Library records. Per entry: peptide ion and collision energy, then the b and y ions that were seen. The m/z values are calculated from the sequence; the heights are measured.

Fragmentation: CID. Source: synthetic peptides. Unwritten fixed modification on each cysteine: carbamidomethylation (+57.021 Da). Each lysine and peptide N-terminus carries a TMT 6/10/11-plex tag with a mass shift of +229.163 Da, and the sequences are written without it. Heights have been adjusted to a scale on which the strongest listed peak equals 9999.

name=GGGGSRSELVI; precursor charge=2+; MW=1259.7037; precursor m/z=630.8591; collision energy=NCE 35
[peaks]
565.312,9999 "b10++"
515.778,6201 "b9++"
459.256,5400 "y9++"
351.198,1400 "b6++"
458.256,800 "b4+"
545.288,800 "b5+"
1030.548,800 "b9+"
394.714,700 "b7++"
917.464,700 "b8+"
231.170,600 "y2+"
974.527,600 "y10+"
287.192,400 "b1+"
401.235,400 "b3+"
344.254,300 "y3+"
473.297,300 "y4+"
1129.616,300 "b10+"
430.745,200 "y8++"
701.389,200 "b6+"
860.484,200 "y8+"
716.430,100 "y6+"
788.421,100 "b7+"
803.462,100 "y7+"

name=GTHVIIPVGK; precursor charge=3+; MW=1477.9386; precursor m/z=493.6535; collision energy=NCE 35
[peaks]
425.771,9999 "b6++"
629.418,6201 "y4+"
315.213,5698 "y4++"
369.229,5097 "b5++"
850.535,2099 "b6+"
433.297,1400 "y2+"
371.755,1100 "y5++"
312.687,800 "b4++"
737.451,700 "b5+"
474.297,500 "b7++"
532.366,500 "y3+"
523.832,400 "b8++"
525.298,300 "b3+"
742.502,300 "y5+"
624.367,200 "b4+"
376.276,100 "y1+"
552.342,100 "b9++"

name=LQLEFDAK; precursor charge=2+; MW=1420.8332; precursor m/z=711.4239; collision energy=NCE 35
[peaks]
447.313,9999 "y2+"
975.535,8500 "b6+"
471.313,2500 "b2+"
838.451,1800 "y5+"
951.535,1800 "y6+"
584.397,1700 "b3+"
343.254,1600 "b1+"
1079.593,1400 "y7+"
376.276,1300 "y1+"
562.340,1100 "y3+"
1046.572,800 "b7+"
860.508,700 "b5+"
713.440,200 "b4+"